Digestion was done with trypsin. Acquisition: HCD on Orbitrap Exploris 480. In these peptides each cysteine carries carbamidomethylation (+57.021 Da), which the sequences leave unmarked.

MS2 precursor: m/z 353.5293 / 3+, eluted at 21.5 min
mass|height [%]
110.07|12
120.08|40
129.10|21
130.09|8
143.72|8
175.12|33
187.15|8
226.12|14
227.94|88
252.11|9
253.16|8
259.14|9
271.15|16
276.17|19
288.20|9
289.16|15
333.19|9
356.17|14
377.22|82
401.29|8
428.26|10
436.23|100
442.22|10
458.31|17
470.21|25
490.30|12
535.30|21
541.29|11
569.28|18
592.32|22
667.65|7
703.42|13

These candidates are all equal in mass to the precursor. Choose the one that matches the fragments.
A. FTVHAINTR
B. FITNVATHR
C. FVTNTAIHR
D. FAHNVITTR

D, namely FAHNVITTR.

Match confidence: 99%
What each peak is: y3 377.22; immonium F 120.08; y1 175.12; b4 470.21; y2 276.17; b5 569.28; b3 356.17; y6 703.42; immonium H 110.07; y4 490.30; a5 541.29; a4 442.22; y2-17 259.14